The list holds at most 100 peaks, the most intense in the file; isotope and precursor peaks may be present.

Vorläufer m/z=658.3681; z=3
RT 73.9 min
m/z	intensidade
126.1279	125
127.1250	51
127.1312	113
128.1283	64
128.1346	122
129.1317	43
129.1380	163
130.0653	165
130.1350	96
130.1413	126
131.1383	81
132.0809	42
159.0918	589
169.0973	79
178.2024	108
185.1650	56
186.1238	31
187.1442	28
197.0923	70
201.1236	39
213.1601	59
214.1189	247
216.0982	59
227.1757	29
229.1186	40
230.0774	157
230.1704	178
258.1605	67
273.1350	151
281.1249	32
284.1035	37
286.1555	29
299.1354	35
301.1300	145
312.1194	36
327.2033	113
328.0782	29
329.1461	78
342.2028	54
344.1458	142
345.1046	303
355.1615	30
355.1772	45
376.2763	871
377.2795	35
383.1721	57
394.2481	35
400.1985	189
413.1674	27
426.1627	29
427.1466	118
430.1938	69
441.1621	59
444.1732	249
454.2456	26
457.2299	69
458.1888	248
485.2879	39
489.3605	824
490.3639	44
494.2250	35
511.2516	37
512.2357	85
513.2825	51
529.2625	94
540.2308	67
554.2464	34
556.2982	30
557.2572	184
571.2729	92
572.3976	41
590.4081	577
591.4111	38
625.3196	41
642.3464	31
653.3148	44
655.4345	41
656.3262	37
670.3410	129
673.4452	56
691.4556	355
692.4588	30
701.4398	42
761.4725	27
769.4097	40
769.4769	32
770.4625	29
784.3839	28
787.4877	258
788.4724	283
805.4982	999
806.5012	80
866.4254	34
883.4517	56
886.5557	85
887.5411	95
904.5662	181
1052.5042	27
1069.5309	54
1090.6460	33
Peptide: VNDDIIVNWVNTTLK[+229.1629] (99%)
Cleavages seen: 13 of 14; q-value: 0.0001; From protein: Plastin-2 (Lcp1, Q61233); Position in protein: 516-530; Organism: Mus musculus; Measured neutral mass: 1972.082 Da; Order not shown by the fragments: V1-N2
Peak identities:
y1 376.28
y2 489.36
y3 590.41
y4 691.46
y5 805.50
y6 904.57
y7 1090.65
b2 214.12
b3 329.15
b4 444.17
b5 557.26
b6 670.34
b7 769.41
b8 883.45
b9 1069.53
y3-18 572.40
y4-18 673.45
y5-18 787.49
y5-17 788.47
y5-18(2+) 394.25
y6-18 886.56
y6-17 887.54
b2-17 197.09
b3-17 312.12
b4-18 426.16
b4-17 427.15
b5-17 540.23
b6-17 653.31
b8-17 866.43
b9-17 1052.50
a2 186.12
a5 529.26
a6 642.35
internal-IV-28 185.17
internal-DI-28 201.12
internal-IV 213.16
internal-NT 216.10
internal-II 227.18
internal-DI 229.12
internal-ND 230.08
internal-WV-28 258.16
internal-NW-28 273.14
internal-WV 286.16
internal-NW 301.13
internal-IVN 327.20
internal-DII 342.20
internal-DDI 344.15
internal-NDD 345.10
internal-VNW 400.20
internal-DDII 457.23
internal-NDDI 458.19
internal-IVNW 513.28
immonium W 159.09
tag ion 230.17
reporter 126.13
reporter 127.13
reporter 127.13
reporter 128.13
reporter 128.13
reporter 129.13
reporter 129.14
reporter 130.14
reporter 130.14
reporter 131.14
y1 isotope 377.28
y2 isotope 490.36
y3 isotope 591.41
y4 isotope 692.46
y5 isotope 806.50

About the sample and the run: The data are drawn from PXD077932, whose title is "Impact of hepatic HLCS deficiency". Sample: Mus musculus. Enzymatic digestion was performed using trypsin. Note that the data were acquired on Orbitrap Fusion Lumos with HCD fragmentation.